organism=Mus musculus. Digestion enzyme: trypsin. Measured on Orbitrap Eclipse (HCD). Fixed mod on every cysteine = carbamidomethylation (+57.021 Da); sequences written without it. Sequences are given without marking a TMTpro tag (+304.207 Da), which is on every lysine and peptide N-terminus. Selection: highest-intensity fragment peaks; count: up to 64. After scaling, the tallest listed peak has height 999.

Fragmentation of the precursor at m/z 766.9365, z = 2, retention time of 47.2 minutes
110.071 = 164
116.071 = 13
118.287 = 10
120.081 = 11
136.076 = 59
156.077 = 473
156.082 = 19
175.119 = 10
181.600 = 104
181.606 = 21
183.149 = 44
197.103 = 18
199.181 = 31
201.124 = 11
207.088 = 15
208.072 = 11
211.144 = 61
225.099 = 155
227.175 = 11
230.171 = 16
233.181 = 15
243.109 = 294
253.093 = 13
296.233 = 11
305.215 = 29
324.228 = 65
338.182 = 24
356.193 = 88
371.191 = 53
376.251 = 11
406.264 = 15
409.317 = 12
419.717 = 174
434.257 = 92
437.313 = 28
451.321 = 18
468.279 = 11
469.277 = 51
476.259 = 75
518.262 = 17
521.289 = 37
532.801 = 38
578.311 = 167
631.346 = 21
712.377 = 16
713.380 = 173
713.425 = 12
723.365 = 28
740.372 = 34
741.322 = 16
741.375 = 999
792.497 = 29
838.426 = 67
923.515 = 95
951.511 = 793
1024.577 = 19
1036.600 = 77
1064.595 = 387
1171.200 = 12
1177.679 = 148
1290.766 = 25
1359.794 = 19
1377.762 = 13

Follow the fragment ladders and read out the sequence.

Precursor m/z 766.9365 at 2+ works out to 1531.858 Da neutral mass.

y ladder as read from the C-terminus, with water plus a proton (19.018) as the base:
y1 156.077: +137.059 = H
y2 243.109: +87.032 = S
y3 356.193: +113.084 = L/I
y4 469.277: +113.084 = L/I
y 792.497: +323.220 = a stretch that the mass alone does not identify
The gap from the last y ion to the whole peptide (MH+) is 740.37, which corresponds to a stretch that the mass alone does not identify

b-ion series, N-terminus onward, starting at 1.007 (a proton):
b1 434.257: +433.250 = E with the terminal +304.21
b2 521.289: +87.032 = S
b3 578.311: +57.022 = G
b4 741.375: +163.064 = Y
b5 838.426: +97.051 = P
b6 951.511: +113.085 = L/I
b7 1064.595: +113.084 = L/I
b8 1177.679: +113.084 = L/I
b9 1290.766: +113.087 = L/I
Step from the last b ion to MH+ less water: 224.09 = a gap consistent with H + S

The peptide assignment is ESGYPLIILSH, for which the calculated mass is 1531.857 Da. Telling L from I takes more than these masses.

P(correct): 99%
Assignments:
ion	m/z
immonium H	110.071
immonium Y	136.076
y1	156.077
PL-CO internal	183.149
LI-CO internal	199.181
LS internal	201.124
PL internal	211.144
y2-H2O	225.099
LI internal	227.175
y2	243.109
cleaved tag	305.215
PLI internal	324.228
y3-H2O	338.182
y3	356.193
a1	406.264
b1	434.257
PLII internal	437.313
y4	469.277
b2	521.289
b3	578.311
a4	713.380
b4-H2O	723.365
b4	741.375
y7	792.497
b5	838.426
a6	923.515
b6	951.511
a7	1036.600
b7	1064.595
b8	1177.679
b9	1290.766
b10-H2O	1359.794